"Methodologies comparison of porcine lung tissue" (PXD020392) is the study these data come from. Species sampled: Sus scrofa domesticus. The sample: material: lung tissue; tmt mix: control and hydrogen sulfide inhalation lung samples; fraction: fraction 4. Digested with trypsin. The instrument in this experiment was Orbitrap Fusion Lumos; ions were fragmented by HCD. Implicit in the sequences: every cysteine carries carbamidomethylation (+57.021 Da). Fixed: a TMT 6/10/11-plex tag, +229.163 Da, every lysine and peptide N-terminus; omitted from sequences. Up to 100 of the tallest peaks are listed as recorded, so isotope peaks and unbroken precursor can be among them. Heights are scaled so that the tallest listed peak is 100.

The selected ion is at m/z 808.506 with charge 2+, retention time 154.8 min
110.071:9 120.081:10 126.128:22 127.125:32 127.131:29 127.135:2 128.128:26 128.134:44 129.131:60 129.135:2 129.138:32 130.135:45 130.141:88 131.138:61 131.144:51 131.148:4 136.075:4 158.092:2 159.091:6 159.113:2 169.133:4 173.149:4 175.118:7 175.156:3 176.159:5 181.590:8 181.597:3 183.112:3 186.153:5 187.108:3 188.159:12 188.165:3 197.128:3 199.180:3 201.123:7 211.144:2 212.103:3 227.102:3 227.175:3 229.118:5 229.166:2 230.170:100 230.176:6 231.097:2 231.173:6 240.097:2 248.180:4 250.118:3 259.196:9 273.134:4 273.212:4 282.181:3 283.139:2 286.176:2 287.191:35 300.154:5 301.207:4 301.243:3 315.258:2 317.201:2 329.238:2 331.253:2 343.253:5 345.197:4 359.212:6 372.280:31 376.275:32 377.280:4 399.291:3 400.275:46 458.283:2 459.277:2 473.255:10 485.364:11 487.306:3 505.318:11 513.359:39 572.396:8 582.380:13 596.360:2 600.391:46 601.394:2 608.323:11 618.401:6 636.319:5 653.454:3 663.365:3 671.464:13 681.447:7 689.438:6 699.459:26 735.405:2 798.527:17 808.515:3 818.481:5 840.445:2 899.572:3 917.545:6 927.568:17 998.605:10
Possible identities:
1. GLLSVVEAIEK - 99%
PTMs: only the fixed ones
Calculated monoisotopic mass: 1614.9962 Da
Residues the ladder does not order: none
Peak labels: reporter at 126.128, reporter at 127.125, reporter at 127.131, reporter at 127.135, reporter at 128.128, reporter at 128.134, reporter at 129.131, reporter at 129.135, reporter at 129.138, reporter at 130.135, reporter at 130.141, reporter at 131.138, reporter at 131.144, reporter at 131.148, int SV-CO at 159.113, int LS-H2O at 183.112, int SV at 187.108, int LL-CO at 199.180, int LS at 201.123, int LL at 227.175, int VE at 229.118, intact tag at 230.170, intact tag 13C at 231.173, a1 at 259.196, int SVV at 286.176, b1 at 287.191, int VEA at 300.154, a2 at 372.280, y1 at 376.275, y1 13C at 377.280, b2 at 400.275, y6²⁺ at 459.277, a3 at 485.364, y2-H2O at 487.306, y2 at 505.318, b3 at 513.359, a4 at 572.396, b4-H2O at 582.380, b4 at 600.391, b4 13C at 601.394, y3 at 618.401, a5 at 671.464, b5-H2O at 681.447, y4 at 689.438, b5 at 699.459, b6 at 798.527, y5 at 818.481, a7 at 899.572, y6 at 917.545, b7 at 927.568, b8 at 998.605